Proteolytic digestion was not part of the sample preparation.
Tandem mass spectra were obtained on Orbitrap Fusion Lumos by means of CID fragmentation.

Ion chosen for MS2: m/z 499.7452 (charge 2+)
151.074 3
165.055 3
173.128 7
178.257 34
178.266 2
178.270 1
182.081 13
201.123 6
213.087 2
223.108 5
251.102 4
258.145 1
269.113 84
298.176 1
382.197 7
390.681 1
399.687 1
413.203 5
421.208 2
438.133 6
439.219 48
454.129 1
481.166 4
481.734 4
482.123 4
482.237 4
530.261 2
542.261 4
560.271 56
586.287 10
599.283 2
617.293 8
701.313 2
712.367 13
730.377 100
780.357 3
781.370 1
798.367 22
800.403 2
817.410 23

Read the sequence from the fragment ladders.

Precursor neutral mass is 997.476 Da (m/z 499.7452, charge state 2+).

y-ion ladder, read starting at the C-terminus, from H2O plus a proton (19.018):
y1 182.081: +163.063 = Y
y2 269.113: +87.032 = S
y3 382.197: +113.084 = L/I
y4 439.219: +57.022 = G
y5 586.287: +147.068 = F
y6 701.313: +115.026 = D
y7 798.367: +97.054 = P
What remains between the final y ion and the whole peptide (MH+)? 200.12 = a gap that could be L/I + S, or T + V

Here is the b series, read from the N-terminus and starting from a proton (1.007):
b2 201.123: +200.116 = a gap that could be L/I + S, or T + V
b3 298.176: +97.053 = P
b4 413.203: +115.027 = D
b5 560.271: +147.068 = F
b6 617.293: +57.022 = G
b7 730.377: +113.084 = L/I
b8 817.410: +87.033 = S
From: last b ion; to: whole peptide (MH+ - H2O); difference: 163.06 = Y

What the steps support is (200.116 Da)PDFGLSY; they leave the rest open. L is written for L/I.

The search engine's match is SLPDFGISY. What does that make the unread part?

The gap of 200.116 is SL, calculated 200.116.
Total: 997.476 Da calculated, 997.476 Da from the precursor.

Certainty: very high
Marked peaks:
173.128 a2
182.081 y1
201.123 b2
213.087 internal PD
251.102 y2-H2O
258.145 internal GIS
269.113 y2
298.176 b3
382.197 y3
413.203 b4
421.208 y4-H2O
439.219 y4
530.261 internal PDFGI
542.261 b5-H2O
560.271 b5
586.287 y5
599.283 b6-H2O
617.293 b6
701.313 y6
712.367 b7-H2O
730.377 b7
780.357 y7-H2O
798.367 y7
817.410 b8